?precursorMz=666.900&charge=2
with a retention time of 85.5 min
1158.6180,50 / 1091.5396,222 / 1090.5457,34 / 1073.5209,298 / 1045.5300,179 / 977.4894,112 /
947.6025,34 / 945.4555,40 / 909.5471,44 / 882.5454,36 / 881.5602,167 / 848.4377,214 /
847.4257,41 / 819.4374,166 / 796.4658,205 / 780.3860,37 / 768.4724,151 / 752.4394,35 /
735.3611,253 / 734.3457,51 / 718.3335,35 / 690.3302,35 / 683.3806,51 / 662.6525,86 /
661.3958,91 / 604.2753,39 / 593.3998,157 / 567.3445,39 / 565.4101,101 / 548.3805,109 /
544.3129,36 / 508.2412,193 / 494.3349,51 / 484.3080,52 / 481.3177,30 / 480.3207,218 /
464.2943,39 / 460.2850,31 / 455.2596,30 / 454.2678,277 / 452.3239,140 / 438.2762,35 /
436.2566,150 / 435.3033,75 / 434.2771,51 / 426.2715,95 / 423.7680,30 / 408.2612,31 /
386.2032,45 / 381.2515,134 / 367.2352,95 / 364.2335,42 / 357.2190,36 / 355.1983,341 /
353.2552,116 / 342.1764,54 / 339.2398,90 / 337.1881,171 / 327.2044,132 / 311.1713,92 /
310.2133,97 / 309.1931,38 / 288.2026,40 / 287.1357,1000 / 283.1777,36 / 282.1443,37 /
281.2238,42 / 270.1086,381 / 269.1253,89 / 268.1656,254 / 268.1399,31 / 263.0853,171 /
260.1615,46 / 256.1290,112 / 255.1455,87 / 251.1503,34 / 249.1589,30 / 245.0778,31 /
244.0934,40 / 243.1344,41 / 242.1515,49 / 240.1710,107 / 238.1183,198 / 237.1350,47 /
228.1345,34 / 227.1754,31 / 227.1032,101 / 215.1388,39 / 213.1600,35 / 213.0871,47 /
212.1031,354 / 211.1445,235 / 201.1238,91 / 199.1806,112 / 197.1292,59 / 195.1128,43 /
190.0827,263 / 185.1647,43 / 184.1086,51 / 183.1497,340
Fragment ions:
- y2, 190.08
- y3, 287.14
- y4, 386.20
- b2, 227.18
- b4, 381.25
- b5, 494.33
- b6, 593.40
- b10, 947.60
- y3-H2O, 269.13
- y3-NH3, 270.11
- a2, 199.18
- a4, 353.26
- a6, 565.41
- PGT-H2O internal, 238.12
- PGT internal, 256.13
- LGP internal, 268.17
- PIV internal, 310.21
- VPN internal, 311.17
- VPGT internal, 355.20
- GPIV internal, 367.24
- PGTVV internal, 454.27
Rank 1: LLGPIVPGTVVPNG, firm
PTMs: none | Elemental formula: C62H105N15O17 | Intensity explained: 36% | Backbone bonds with an ion: 7 of 13 | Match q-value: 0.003 | Neutral mass: 1331.785 Da

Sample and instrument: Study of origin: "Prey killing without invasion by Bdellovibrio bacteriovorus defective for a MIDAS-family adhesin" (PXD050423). The sample: organism: Escherichia coli prey with Bdellovibrio bacteriovorus predator; strain: B. bacteriovorus HD100 Δbd0875 on E. coli S17-1; material: empty bdelloplasts enriched by Percoll gradient; genotype: predator deletion of bd0875 (MIDAS adhesin). The proteins had been digested by trypsin. Instrument = Q Exactive; fragmentation = HCD.